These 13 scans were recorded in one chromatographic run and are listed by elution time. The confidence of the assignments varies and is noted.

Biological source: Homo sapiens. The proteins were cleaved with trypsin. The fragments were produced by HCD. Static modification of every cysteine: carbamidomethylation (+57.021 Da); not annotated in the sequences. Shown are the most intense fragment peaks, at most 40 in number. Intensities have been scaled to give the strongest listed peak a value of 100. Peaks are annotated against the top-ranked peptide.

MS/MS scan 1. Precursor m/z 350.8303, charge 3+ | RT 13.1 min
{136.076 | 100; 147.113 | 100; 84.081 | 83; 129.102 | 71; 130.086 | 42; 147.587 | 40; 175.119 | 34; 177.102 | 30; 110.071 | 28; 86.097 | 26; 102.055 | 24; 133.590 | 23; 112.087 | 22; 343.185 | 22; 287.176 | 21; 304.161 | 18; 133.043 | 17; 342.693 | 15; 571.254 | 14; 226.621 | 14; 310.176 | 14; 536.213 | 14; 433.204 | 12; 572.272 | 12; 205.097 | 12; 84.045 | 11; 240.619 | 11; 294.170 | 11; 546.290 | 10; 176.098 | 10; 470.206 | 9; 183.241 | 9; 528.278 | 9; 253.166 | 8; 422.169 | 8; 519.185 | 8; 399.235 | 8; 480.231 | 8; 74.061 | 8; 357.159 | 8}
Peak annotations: y1^2+ (74.061), Imm-E-H2O (84.045), Imm-K-NH3 (84.081), Imm-E (102.055), Imm-H (110.071), Imm-R-NH3 (112.087), y1-H2O (129.102), y1-NH3 (130.086), Imm-C(cam) (133.043), Imm-Y (136.076), y1 (147.113), b2^2+ (147.587), b3^2+ (176.098), b4^2+ (240.619), b2 (294.170), y2 (310.176), y3 (470.206), b4 (480.231), y4 (571.254)
Call: RHGETCYK
Est. probability: 0.99
Other possibilities: nothing close
Error: -2.1 ppm
Protein's organism: Homo sapiens
Measured neutral mass: 1049.469 Da
Order taken from the database: R1-H2

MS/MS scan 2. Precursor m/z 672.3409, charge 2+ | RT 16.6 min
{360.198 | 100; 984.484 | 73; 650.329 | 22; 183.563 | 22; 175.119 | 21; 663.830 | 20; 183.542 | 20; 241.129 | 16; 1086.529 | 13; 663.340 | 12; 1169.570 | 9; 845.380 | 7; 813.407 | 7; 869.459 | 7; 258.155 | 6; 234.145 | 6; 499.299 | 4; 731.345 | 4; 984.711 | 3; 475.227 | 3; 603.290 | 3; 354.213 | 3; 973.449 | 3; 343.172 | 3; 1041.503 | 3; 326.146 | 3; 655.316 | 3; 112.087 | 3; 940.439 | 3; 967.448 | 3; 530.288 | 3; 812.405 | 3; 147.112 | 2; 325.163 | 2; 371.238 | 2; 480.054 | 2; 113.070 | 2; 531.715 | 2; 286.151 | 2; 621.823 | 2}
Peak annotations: Imm-R-NH3 (112.087), y1 (175.119), b2-NH3 (241.129), b2 (258.155), y2-NH3 (286.151), y3-NH3 (343.172), b3-NH3 (354.213), y3 (360.198), b3 (371.238), y4 (475.227), b4 (499.299), y5 (603.290), y10^2+ (621.823), p-H2O^2+ (663.340), p-NH3^2+ (663.830), y6 (731.345), y7 (845.380), b7 (869.459), b8-NH3 (967.448), y8 (973.449), b8 (984.484), b9 (1041.503), y9 (1086.529), b10 (1169.570)
Call: TRLQNQQN[Deamidated]GQR
Est. probability: 0.99
Other possibilities: nothing close
Error: -2.2 ppm
Protein's organism: Homo sapiens
Measured neutral mass: 1342.667 Da
Order taken from the database: none

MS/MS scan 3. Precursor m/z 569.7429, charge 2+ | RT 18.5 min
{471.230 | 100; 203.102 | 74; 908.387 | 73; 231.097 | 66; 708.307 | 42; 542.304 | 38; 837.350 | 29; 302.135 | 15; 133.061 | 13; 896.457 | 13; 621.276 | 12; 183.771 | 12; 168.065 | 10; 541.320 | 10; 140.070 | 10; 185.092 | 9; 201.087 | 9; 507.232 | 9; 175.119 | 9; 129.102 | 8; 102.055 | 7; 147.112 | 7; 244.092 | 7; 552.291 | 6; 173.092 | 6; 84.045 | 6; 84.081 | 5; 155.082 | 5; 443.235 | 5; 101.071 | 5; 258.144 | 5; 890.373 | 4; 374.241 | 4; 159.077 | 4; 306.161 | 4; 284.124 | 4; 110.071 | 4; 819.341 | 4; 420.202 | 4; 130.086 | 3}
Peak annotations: Imm-E-H2O (84.045), Imm-E (102.055), internal-EA-CO (173.092), y1 (175.119), internal-EA (201.087), a2 (203.102), b2 (231.097), b3-H2O (284.124), b3 (302.135), y2 (306.161), y3 (420.202), y4 (507.232), y5 (621.276), y6 (708.307), y7-H2O (819.341), y7 (837.350), y8-H2O (890.373), y8 (908.387)
Call: TEAESNSNMR
Est. probability: 0.99
Other possibilities: nothing close
Error: -0.7 ppm
Protein's organism: Homo sapiens
Measured neutral mass: 1137.471 Da
Order taken from the database: T1-E2

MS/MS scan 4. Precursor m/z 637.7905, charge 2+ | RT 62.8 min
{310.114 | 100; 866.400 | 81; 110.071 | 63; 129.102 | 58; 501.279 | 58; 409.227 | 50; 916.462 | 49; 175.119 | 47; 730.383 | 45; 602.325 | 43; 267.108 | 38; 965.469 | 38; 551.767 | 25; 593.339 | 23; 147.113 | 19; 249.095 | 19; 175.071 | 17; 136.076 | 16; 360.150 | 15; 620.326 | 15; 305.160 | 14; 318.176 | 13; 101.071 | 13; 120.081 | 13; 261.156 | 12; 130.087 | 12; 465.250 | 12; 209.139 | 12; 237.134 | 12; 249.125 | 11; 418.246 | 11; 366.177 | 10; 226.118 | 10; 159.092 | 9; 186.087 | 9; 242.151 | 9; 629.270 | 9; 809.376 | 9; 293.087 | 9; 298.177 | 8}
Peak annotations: Imm-Q (101.071), Imm-H (110.071), Imm-F (120.081), y1-H2O (129.102), y1-NH3 (130.087), y1 (147.113), y2 (261.156), b2 (310.114), y3 (318.176), y4 (465.250), y10^2+ (551.767), y7 (809.376), y8 (866.400), y9 (965.469)
Call: [Carbamyl]-EHVGTDQFGNK
Est. probability: 0.99
Other possibilities: nothing close
Error: -1.8 ppm
Protein's organism: Homo sapiens
Measured neutral mass: 1273.566 Da
Order taken from the database: T5-Q7
Likely also present: SSGQWQTPGATR (2+), giving b2 (175.071), y1 (175.119), b4 (360.150), y5 (501.279), y6 (602.325), y7 (730.383), y8 (916.462)

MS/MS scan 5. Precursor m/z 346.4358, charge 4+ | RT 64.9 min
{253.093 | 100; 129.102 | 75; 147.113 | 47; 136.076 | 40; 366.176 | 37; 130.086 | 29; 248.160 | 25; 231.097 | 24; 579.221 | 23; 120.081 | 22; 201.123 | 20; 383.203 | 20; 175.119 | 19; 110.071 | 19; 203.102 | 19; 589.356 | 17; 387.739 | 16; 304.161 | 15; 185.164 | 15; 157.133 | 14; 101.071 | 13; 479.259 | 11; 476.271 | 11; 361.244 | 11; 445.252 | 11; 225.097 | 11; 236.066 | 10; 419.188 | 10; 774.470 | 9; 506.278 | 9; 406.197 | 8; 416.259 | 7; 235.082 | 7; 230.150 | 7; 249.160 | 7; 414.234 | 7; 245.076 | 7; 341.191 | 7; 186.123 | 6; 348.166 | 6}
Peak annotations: Imm-Q (101.071), Imm-H (110.071), y1-H2O (129.102), y1-NH3 (130.086), y1 (147.113), internal-GK (186.123), a2 (225.097), y2-H2O (230.150), b2-H2O (235.082), y2 (248.160), b2 (253.093), b3-H2O (348.166), y3 (361.244), b3 (366.176), y7^2+ (387.739), internal-N[Deamidated]GKL (414.234), y8^2+ (445.252), y4 (476.271), y5 (589.356), y7 (774.470)
Call: DHIQN[Deamidated]GKLDLTK
Est. probability: 0.98
Other possibilities: nothing close
Error: -4.4 ppm
Protein's organism: Homo sapiens
Measured neutral mass: 1381.714 Da
Order taken from the database: D1-H2, G6-K7

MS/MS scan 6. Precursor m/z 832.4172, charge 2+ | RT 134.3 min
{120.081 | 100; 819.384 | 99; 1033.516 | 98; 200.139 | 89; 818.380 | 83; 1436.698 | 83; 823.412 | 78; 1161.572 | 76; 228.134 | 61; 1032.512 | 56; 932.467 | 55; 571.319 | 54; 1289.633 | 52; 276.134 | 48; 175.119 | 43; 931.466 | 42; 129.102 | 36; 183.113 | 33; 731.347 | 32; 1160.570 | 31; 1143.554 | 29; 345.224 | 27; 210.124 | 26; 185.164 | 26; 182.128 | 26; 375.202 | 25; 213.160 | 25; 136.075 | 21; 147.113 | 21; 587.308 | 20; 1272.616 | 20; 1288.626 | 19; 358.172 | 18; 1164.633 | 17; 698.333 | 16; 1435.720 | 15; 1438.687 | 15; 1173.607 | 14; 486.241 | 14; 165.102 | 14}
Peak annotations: Imm-F (120.081), y1 (175.119), a2 (200.139), b2-H2O (210.124), b2 (228.134), internal-FQ (276.134), y3 (345.224), b3-NH3 (358.172), b3 (375.202), y5 (571.319), y6 (731.347), y7 (818.380), y7 iso1 (819.384), y8 (931.466), y8 iso1 (932.467), y9 (1032.512), y9 iso1 (1033.516), y10-NH3 (1143.554), y10 (1160.570), y10 iso1 (1161.572), y11 (1288.626), y11 iso1 (1289.633)
Call: QVFQQTISCPEGLR isolated at M+1
Est. probability: 0.90
Other possibilities: nothing close
Protein's organism: Homo sapiens
Measured neutral mass: 1662.820 Da (M+1 peak)
Order taken from the database: Q1-V2, P10-E11, G12-L13

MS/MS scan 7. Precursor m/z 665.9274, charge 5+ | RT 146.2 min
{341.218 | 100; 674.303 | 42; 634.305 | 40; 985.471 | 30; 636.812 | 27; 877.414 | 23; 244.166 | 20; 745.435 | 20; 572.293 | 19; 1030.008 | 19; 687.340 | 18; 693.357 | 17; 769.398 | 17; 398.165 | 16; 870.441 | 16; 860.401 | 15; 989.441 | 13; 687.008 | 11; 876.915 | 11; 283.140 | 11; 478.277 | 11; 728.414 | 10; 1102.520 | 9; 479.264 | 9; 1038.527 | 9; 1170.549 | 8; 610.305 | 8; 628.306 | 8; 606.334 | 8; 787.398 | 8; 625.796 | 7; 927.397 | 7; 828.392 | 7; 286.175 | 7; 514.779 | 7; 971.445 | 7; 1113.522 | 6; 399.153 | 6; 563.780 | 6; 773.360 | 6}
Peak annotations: y2 (244.166), internal-PGQ (283.140), y3 (341.218), internal-DPGQ (398.165), internal-PDAD (399.153), y4 (478.277), b8^2+ (479.264), b9^2+ (514.779), b10-NH3^2+ (563.780), b10^2+ (572.293), y5 (606.334), y11-NH3^2+ (625.796), b11-NH3^2+ (628.306), y11^2+ (634.305), b11^2+ (636.812), b18^3+ (687.008), b18^3+ iso1 (687.340), b12^2+ (693.357), b6-NH3 (728.414), b6 (745.435), y6 (769.398), y7 (870.441), y8 (985.471), b18^2+ (1030.008), y9 (1113.522), y10 (1170.549)
Call: KFRLEAPDADELPKGEFDPGQDTYQHPPK
Est. probability: 0.99
Other possibilities: nothing close
Error: -1.4 ppm
Protein's organism: Homo sapiens
Measured neutral mass: 3324.601 Da
Order taken from the database: K1-A6, P7-D8, P13-D18, P28-K29

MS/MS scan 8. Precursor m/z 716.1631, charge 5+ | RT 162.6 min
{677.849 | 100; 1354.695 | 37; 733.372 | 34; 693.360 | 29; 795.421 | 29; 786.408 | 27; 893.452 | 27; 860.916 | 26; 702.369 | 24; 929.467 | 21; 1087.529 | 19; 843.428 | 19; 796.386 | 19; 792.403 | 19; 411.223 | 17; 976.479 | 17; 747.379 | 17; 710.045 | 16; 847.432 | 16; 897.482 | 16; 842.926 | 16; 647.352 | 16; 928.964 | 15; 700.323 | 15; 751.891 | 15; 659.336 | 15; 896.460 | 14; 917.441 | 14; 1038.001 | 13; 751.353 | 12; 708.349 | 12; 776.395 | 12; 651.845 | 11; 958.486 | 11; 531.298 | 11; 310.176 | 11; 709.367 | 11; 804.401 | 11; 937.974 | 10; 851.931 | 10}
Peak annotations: y2 (310.176), y3 (411.223), b4 (531.298), y5 (647.352), b11^2+ (651.845), y11^2+ (677.849), b12-H2O^2+ (693.360), b12^2+ (702.369), internal-PMTQHL (708.349), y12-NH3^2+ (733.372), b6 (747.379), b13^2+ (751.891), b14-H2O^2+ (786.408), y13^2+ (792.403), b14^2+ (795.421), b7 (804.401), y14^2+ (842.926), y14^2+ iso1 (843.428), b15-H2O^2+ (851.931), y15^2+ (893.452), b16^2+ (896.460), y7 (897.482), y16^2+ (928.964), y16^2+ iso1 (929.467), b17-H2O^2+ (937.974), y18^2+ (1038.001), y19^2+ (1087.529), y11 (1354.695)
Call: FRLNSEGKLEQTVSMATTTQPMTQHLHVTYK
Est. probability: 0.99
Other possibilities: nothing close
Error: -2.1 ppm
Protein's organism: Homo sapiens
Measured neutral mass: 3575.779 Da
Order taken from the database: F1-N4, S5-E6, K8-Q11, T19-Q20, P21-Q24, H25-L26, H27-V28, Y30-K31

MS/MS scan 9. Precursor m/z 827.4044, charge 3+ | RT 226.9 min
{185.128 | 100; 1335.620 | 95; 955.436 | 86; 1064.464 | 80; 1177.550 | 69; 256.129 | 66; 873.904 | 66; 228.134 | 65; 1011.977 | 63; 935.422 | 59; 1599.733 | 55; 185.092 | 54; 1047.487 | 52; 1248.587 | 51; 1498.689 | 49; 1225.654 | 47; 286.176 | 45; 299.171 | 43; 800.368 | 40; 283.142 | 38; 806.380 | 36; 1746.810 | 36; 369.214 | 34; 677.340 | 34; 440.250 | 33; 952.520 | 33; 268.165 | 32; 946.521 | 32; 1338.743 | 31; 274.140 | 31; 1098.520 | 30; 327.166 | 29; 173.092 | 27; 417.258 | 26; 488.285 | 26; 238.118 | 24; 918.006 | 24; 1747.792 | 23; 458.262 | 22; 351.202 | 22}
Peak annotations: internal-AT (173.092), b2 (185.128), internal-ATT-H2O (256.129), b3-H2O (268.165), internal-ATT (274.140), b3 (286.176), b4-H2O (369.214), y3 (417.258), b5-H2O (440.250), b5 (458.262), y5 (677.340), y13^2+ (800.368), y6 (806.380), y14^2+ (873.904), y7 (935.422), y15^2+ (955.436), y16^2+ (1011.977), y17^2+ (1047.487), y8 (1064.464), y9 (1177.550), y10 (1248.587), y11 (1335.620), y12 (1498.689), y13 (1599.733), y14 (1746.810)
Call: LATTALYFTYSALEEEMERNK
Est. probability: 0.99
Other possibilities: nothing close
Error: -1.1 ppm
Protein's organism: Homo sapiens
Measured neutral mass: 2479.191 Da
Order taken from the database: L1-A2, M17-E18, R19-K21
Likely also present: VQAAAFGPGQTLLSSVHVLDLEAR (3+), giving b2 (228.134), b3 (299.171), y4 (488.285), y8 (952.520), y11 (1225.654), y12 (1338.743)

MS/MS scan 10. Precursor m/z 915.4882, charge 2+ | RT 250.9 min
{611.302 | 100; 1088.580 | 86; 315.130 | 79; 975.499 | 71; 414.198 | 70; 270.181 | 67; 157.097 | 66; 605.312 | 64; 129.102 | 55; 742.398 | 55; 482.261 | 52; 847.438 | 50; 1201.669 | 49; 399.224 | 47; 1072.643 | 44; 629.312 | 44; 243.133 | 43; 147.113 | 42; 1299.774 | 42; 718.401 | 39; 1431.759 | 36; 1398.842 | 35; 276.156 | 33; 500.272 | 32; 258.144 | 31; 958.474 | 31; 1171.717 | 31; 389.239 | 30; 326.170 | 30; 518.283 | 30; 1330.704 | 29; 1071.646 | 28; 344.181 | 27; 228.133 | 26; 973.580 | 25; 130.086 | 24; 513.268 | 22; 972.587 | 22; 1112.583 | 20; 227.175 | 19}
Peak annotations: a1 (129.102), y1-NH3 (130.086), y1 (147.113), b1 (157.097), internal-LL (227.175), internal-LE (243.133), y2-H2O (258.144), b2 (270.181), y2 (276.156), internal-LET-H2O (326.170), internal-LET (344.181), y3 (389.239), b3 (399.224), b4-H2O (482.261), b4 (500.272), y4 (518.283), y5 (605.312), b5-H2O (611.302), b5 (629.312), y6 (718.401), b6 (742.398), y7 (847.438), y8-NH3 (958.474), y8 (975.499), y9 (1088.580), b9 (1112.583), y10 (1201.669), y11 (1330.704), y12 (1431.759)
Call: [Carbamyl]-LLETELLQEISEIEK
Est. probability: 0.99
Other possibilities: nothing close
Error: -2.8 ppm
Protein's organism: Homo sapiens
Measured neutral mass: 1828.962 Da
Order taken from the database: none

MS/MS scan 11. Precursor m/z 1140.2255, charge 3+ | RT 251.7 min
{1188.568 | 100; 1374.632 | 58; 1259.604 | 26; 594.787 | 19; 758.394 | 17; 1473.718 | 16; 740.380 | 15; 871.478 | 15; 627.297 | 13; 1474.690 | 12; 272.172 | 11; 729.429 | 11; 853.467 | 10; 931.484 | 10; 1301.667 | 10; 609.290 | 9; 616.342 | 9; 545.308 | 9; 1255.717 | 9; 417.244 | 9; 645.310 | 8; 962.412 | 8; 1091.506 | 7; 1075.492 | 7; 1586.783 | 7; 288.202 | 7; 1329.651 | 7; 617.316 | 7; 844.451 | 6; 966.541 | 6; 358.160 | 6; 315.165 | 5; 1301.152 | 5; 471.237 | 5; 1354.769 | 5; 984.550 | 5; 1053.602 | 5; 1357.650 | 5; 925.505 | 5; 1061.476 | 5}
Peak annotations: y2 (288.202), b3 (358.160), y3 (417.244), y4 (545.308), y10^2+ (594.787), y5 (616.342), a6 (617.316), b6-H2O (627.297), b6 (645.310), y6 (729.429), b7-H2O (740.380), b7 (758.394), y7 (844.451), b8-H2O (853.467), b8 (871.478), y8 (931.484), b9-H2O (966.541), b9 (984.550), y9 (1091.506), y10 (1188.568), y11 (1259.604), y12 (1374.632), y14 (1586.783)
Call: EDLSSIILLSEEDLQM[Oxidation]LVDAPCSDLAQELR
Est. probability: 0.99
Other possibilities: nothing close
Error: +0.5 ppm
Protein's organism: Homo sapiens
Measured neutral mass: 3417.655 Da
Order taken from the database: E1-L3, S4-I6, S10-M16, L17-V18, L29-R30

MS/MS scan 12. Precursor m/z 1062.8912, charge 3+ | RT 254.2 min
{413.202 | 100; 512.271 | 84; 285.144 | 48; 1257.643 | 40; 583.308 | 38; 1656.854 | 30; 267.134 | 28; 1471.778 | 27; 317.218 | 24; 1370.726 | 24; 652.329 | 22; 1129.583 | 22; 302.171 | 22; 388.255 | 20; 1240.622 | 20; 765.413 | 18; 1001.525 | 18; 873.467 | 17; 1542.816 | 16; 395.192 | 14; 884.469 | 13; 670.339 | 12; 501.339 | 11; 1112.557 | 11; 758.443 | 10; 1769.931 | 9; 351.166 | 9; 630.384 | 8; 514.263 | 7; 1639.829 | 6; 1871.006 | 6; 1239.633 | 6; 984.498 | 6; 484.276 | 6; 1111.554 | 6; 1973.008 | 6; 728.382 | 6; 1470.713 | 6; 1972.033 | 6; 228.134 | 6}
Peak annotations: internal-LN (228.134), internal-SLT (302.171), y3 (317.218), y4 (388.255), y5 (501.339), y6 (630.384), y7 (758.443), y8 (873.467), y9-NH3 (984.498), y9 (1001.525), y10-NH3 (1112.557), y10 (1129.583), y11-H2O (1239.633), y11-NH3 (1240.622), y11 (1257.643), y12 (1370.726), y13 (1471.778), y14 (1542.816), y15-NH3 (1639.829), y15 (1656.854), y16 (1769.931), y18 (1972.033)
Call: LTAQ[Deamidated]VASLTSELTTLNATIQQQDQELAGLK
Est. probability: 0.75
Other possibilities: LTAQVASLTSELTTLNATIQQQDQELAGLK isolated at M+1 (prob. 0.25)
Either deamidation, or the instrument picked a heavier isotope.
Protein's organism: Homo sapiens
Measured neutral mass: 3185.652 Da

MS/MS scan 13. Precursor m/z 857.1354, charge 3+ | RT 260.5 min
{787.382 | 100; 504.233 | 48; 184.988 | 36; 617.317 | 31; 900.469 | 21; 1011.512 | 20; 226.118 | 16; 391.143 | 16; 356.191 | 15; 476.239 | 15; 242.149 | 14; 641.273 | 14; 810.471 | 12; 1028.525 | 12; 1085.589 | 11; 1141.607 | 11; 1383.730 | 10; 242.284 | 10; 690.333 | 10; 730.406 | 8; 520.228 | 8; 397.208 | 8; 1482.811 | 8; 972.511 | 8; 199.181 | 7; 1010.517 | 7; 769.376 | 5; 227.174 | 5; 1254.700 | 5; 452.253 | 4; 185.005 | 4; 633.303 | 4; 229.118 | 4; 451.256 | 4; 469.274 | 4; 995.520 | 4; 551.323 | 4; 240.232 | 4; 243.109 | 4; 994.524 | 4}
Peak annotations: internal-II-CO (199.181), internal-II (227.174), internal-DI (229.118), internal-LQ (242.149), internal-PGLE (397.208), y4 (520.228), y5 (633.303), y6 (690.333), y7-H2O (769.376), y7 (787.382), y8 (900.469), y9-H2O (1010.517), y9-NH3 (1011.512), y9 (1028.525), y10 (1141.607), y11 (1254.700), y12 (1383.730), y13 (1482.811)
Call: LYDIILQN[Deamidated]LVELLQLPGLEEDK
Est. probability: 0.45
Other possibilities: LYDIILQ[Deamidated]NLVELLQLPGLEEDK (prob. 0.40)
The peaks do not settle the modification site.
Protein's organism: Homo sapiens
Measured neutral mass: 2568.384 Da